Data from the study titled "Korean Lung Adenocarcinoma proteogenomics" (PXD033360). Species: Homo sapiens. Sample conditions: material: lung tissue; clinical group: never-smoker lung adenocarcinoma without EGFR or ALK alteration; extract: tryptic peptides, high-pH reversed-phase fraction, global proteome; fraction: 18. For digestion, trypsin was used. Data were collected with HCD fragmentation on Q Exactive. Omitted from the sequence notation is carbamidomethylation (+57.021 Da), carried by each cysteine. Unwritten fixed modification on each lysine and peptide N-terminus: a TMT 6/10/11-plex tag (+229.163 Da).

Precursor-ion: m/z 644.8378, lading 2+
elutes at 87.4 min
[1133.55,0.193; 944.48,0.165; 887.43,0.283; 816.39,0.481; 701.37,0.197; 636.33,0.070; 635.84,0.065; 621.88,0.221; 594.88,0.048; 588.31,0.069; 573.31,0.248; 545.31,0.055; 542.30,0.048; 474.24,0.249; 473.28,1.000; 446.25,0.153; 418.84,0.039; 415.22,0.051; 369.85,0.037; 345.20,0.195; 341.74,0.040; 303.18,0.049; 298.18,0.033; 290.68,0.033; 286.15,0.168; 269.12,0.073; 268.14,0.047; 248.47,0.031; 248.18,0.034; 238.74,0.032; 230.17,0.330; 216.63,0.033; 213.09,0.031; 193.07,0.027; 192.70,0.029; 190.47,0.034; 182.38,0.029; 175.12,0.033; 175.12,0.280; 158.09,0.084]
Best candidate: DEVQN[+0.9840]AVQR
Confidence: firm, 99%
Close rivals: n/a
Mods: deamidation on N5
Share of listed intensity explained: 78%
Taxon: Homo sapiens
Peak labels:
[1133.55,0.193 (unknown); 944.48,0.165 (y(8)+); 887.43,0.283 (b(6)+); 816.39,0.481 (b(5)+); 701.37,0.197 (b(4)+); 636.33,0.070 (precursor-NH3++); 635.84,0.065 (precursor-H2O++); 621.88,0.221 (unknown); 594.88,0.048 (unknown); 588.31,0.069 (y(5)+); 573.31,0.248 (b(3)+); 545.31,0.055 (a(3)+); 542.30,0.048 (unknown); 474.24,0.249 (b(2)+); 473.28,1.000 (y(4)+); 446.25,0.153 (a(2)+); 418.84,0.039 (unknown); 415.22,0.051 (unknown); 369.85,0.037 (unknown); 345.20,0.195 (b(1)+); 341.74,0.040 (unknown); 303.18,0.049 (y(2)+); 298.18,0.033 (unknown); 290.68,0.033 (unknown); 286.15,0.168 (y(2)-NH3+); 269.12,0.073 (unknown); 268.14,0.047 (unknown); 248.47,0.031 (unknown); 248.18,0.034 (unknown); 238.74,0.032 (unknown); 230.17,0.330 (cleaved tag); 216.63,0.033 (unknown); 213.09,0.031 (unknown); 193.07,0.027 (unknown); 192.70,0.029 (unknown); 190.47,0.034 (unknown); 182.38,0.029 (unknown); 175.12,0.033 (unknown); 175.12,0.280 (y(1)+); 158.09,0.084 (y(1)-NH3+)]